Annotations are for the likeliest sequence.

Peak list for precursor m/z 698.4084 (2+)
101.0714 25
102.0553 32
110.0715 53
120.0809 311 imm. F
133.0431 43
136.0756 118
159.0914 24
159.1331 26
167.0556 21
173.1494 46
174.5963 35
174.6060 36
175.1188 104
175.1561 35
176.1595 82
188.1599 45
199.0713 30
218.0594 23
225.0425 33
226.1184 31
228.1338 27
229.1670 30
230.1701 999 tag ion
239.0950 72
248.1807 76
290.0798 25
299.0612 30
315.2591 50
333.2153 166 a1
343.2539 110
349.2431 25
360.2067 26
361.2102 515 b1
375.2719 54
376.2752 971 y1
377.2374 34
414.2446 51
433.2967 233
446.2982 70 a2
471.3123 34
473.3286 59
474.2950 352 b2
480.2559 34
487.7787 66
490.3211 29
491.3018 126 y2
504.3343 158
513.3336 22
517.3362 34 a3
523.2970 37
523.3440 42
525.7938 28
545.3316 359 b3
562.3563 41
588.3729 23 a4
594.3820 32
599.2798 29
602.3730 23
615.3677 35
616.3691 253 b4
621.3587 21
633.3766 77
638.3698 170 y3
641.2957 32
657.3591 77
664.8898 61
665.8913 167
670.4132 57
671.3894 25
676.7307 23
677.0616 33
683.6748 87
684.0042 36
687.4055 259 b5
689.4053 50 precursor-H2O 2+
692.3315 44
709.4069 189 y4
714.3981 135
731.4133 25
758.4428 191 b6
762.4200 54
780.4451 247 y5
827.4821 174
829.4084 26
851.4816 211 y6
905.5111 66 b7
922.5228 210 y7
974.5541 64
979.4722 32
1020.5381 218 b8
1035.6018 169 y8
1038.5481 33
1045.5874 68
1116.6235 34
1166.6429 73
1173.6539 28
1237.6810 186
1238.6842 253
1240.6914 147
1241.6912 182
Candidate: [+229.1629]-MLAAAAFDK[+229.1629]
Assignment confidence: 99%
Mods: a TMT 6/10/11-plex tag on the N-terminus and a TMT 6/10/11-plex tag on K9 | Chemical formula: C58[13C]8H108N12[15N]2O16S | Calculated monoisotopic mass: 1394.7998 Da | Precursor error: +1.8 ppm | Share of listed intensity explained: 57% | Backbone bonds with an ion: 8 of 8 | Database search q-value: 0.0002 | Order not shown by the fragments: none

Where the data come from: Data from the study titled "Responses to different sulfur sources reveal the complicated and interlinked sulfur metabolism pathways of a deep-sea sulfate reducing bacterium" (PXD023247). Taxon: Oceanidesulfovibrio marinus. Experimental condition: run type: fraction series; strain: CS1; material: cells. Protein digestion was performed with trypsin. Acquisition details: instrument Q Exactive Plus, fragmentation HCD.